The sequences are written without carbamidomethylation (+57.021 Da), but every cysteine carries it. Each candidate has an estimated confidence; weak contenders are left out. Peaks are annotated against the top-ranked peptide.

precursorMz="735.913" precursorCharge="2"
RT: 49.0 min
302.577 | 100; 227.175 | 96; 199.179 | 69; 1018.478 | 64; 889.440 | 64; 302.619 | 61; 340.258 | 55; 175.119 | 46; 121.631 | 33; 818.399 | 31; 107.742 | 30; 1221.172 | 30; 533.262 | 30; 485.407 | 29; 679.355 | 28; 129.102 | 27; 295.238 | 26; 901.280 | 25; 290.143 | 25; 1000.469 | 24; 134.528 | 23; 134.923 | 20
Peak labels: y(1) = 175.119, a(2) = 199.179, b(2) = 227.175, y(2) = 290.143, b(3) = 340.258, y(4) = 533.262, y(7) = 818.399, y(8) = 889.440, y(9)-H2O = 1000.469, y(9) = 1018.478
Top hit: ILLIEAGIDKDDR
Est. probability: 0.99
Modified residues: none | Molecular formula: C64H111N17O22 | Calculated mass: 1469.8090 Da | Intensity explained: 54% | From protein: Glucose-methanol-choline oxidoreductase N-terminal domain-containing protein (ASPBRDRAFT_134278, A0A1L9U9G4) | Residues: 36-48 | Species: Aspergillus brasiliensis | Precursor neutral mass: 1469.811 Da | Order not fixed by the main ion series: G7-D9, K10-D11

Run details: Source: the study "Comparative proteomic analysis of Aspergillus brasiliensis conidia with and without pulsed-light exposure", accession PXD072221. Derived from Aspergillus brasiliensis CBS 101740. Sample conditions: strain: CBS 101740; material: conidia; treatment: untreated control; dose: 0 J/cm2. Proteins were subjected to digestion with trypsin. The instrument was Q Exactive HF.